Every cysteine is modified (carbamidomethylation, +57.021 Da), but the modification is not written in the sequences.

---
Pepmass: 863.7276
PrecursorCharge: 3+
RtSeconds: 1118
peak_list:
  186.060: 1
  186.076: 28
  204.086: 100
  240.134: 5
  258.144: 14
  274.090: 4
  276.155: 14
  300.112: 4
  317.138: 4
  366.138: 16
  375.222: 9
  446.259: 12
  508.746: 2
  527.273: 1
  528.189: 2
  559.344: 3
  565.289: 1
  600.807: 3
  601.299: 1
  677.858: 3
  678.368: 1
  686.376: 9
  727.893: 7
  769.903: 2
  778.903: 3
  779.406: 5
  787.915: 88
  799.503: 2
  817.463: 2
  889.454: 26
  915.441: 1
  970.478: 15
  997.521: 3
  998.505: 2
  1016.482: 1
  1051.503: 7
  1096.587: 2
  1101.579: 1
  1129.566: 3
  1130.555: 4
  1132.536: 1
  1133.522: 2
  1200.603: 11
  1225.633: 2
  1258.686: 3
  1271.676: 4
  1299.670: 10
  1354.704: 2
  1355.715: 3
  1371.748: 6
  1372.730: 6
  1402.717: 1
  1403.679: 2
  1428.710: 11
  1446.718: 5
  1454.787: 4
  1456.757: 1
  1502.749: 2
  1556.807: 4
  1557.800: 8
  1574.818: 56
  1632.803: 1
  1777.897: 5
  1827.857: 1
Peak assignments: 276.155: y2 +EK, 375.222: y3 +V, 446.259: y4 +A, 559.344: y5 +L, 317.138: b2 +CR, 527.273: b4 +PI, 997.521: b9, 1096.587: b10 +V, 1225.633: b11 +E, 258.144: y2-H2O, 300.112: b2-NH3, 186.076: ox HexNAc-H2O, 204.086: ox HexNAc, 366.138: ox HexHexNAc, 528.189: ox Hex2HexNAc, 686.376: Y0++, 787.915: Y1++, 889.454: Y2++, 970.478: Y3++, 1051.503: Y4++, 1132.536: Y5++, 1371.748: Y0, 1574.818: Y1, 1777.897: Y2
Top hit: CRPIN[Glycan:HexNAc2Hex5]ATLAVEK with an M+1 precursor
Confidence in the match: 0.90
Molecular formula: C104H178N20O53S
Theoretical neutral mass: 2587.1569 Da
Matched intensity: 76%
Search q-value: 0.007
Measured neutral mass: 2588.161 Da (M+1 peak)

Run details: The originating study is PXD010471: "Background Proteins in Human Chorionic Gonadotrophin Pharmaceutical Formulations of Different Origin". Species sampled: Homo sapiens. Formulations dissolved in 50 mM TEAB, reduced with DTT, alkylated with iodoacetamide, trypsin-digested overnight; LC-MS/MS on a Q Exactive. Peptides were produced with trypsin as the protease. The spectra come from Q Exactive, and fragmentation was by HCD.